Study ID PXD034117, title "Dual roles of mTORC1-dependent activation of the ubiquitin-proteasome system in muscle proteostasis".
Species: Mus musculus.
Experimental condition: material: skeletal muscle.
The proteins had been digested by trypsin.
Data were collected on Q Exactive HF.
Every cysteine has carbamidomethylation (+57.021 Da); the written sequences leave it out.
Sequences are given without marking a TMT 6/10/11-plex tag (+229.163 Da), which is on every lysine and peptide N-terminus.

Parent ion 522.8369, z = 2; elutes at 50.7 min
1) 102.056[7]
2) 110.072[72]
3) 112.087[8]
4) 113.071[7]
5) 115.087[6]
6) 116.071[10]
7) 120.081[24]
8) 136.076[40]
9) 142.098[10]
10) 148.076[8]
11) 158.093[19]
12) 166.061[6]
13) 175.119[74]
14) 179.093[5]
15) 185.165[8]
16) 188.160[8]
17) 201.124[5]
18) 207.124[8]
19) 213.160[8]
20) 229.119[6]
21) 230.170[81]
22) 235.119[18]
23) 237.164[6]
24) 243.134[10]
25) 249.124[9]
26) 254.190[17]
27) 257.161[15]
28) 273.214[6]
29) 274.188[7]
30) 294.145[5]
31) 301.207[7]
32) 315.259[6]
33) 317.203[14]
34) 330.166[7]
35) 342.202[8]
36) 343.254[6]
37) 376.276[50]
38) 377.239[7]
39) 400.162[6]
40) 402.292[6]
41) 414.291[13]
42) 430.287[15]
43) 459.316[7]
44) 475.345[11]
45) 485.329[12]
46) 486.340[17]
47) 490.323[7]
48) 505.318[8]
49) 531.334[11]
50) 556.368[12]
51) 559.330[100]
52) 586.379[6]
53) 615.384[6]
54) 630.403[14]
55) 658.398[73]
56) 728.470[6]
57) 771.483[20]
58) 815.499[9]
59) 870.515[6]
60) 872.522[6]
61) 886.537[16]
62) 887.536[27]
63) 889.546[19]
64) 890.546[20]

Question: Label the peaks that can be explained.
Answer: 175.119 = y1+ +R; 274.188 = y2+ +V; 486.340 = y4+ +VI; 615.384 = y5+ +E; 728.470 = y6+ +L; 317.203 = b1+ +S; 430.287 = b2+ +L; 559.330 = b3+ +E; 658.398 = b4+ +V; 771.483 = b5+ +I; 158.093 = y1-NH3+; 257.161 = y2-NH3+; 402.292 = a2+; 531.334 = a3+; 630.403 = a4+; 342.202 = int. LEV; 102.056 = immonium E; 112.087 = immonium R-NH3; 230.170 = cleaved tag

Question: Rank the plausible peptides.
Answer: SLEVIVR - very strong

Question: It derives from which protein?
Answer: Integrin alpha-7 (Itga7, Q61738), residues 1035 to 1041; it is shared, with other genes numbering 1.

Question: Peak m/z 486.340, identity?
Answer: Peak m/z 486.340 -> y4+: the last 4 residues (VIVR), charge 1+.

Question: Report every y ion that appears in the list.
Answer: y1, y2, y4, y5 and y6.